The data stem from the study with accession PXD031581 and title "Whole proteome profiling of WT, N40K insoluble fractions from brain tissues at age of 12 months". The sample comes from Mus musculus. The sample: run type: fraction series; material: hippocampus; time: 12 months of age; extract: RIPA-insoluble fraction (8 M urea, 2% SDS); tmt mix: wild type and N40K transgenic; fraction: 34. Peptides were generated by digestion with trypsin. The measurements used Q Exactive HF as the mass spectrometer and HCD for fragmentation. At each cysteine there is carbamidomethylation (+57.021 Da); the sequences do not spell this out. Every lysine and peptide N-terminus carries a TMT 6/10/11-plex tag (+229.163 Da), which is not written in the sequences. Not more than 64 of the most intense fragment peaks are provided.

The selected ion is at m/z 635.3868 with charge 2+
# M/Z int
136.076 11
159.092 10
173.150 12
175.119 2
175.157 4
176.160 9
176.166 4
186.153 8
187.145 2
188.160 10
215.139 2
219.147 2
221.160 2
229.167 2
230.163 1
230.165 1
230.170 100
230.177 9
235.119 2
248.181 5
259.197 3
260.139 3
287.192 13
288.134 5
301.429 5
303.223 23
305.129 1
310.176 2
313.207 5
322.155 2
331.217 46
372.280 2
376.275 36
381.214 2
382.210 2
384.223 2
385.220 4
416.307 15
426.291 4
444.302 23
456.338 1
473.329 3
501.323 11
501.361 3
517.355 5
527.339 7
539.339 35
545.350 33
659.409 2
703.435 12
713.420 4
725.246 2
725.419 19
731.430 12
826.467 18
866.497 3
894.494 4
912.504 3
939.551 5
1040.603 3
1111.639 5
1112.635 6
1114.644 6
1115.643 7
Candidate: TITAFMK
Est. probability: 60%
Alternative assignments: none
Marked peaks: {"230.170": "tag ion", "303.223": "a1", "331.217": "b1", "376.275": "y1", "416.307": "a2", "426.291": "b2-H2O", "444.302": "b2", "517.355": "a3", "527.339": "b3-H2O", "545.350": "b3", "725.419": "y4", "826.467": "y5", "866.497": "a6", "894.494": "b6", "939.551": "y6"}